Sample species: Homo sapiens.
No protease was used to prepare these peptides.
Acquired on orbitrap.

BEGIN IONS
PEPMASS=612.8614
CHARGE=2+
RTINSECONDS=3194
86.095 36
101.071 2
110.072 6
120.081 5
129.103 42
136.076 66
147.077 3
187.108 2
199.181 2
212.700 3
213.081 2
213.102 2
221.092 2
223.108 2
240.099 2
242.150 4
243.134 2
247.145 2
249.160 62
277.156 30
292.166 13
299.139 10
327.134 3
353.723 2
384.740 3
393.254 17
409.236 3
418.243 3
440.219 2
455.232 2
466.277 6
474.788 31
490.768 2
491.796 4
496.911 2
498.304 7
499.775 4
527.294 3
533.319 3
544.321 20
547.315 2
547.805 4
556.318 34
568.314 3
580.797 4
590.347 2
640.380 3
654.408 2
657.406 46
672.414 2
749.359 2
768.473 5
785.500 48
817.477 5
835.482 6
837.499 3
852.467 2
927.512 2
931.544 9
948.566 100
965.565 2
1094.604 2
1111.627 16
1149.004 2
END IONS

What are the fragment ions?
imm. L/I 86.095, imm. Q 101.071, imm. Y 136.076, y2-H2O 242.150, y2-NH3 243.134, a2 249.160, b2 277.156, int(YK) 292.166, int(YY-CO) 299.139, int(YY) 327.134, y6-NH3++ 384.740, y6++ 393.254, b3 440.219, int(YYK) 455.232, y7-NH3++ 466.277, y7++ 474.788, y4-NH3 527.294, y4 544.321, b8++ 547.315, y8-NH3++ 547.805, y8++ 556.318, b4 568.314, y5-NH3 640.380, y5 657.406, y6-NH3 768.473, y6 785.500, b6 837.499, y7-NH3 931.544, y7 948.566, b7 965.565, y8-NH3 1094.604, y8 1111.627

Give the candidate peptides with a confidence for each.
IYYKIRQQL
ID confidence: 99%

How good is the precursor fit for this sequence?
The theoretical value, m/z 612.8586, yields a relative error of +4.6 ppm.

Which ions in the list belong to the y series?
y4, y5, y6, y7 and y8.

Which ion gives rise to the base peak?
m/z 948.566 is identified as y7, representing the last 7 residues (YKIRQQL), charge 1+.

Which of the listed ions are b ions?
b2, b3, b4, b6, b7 and b8.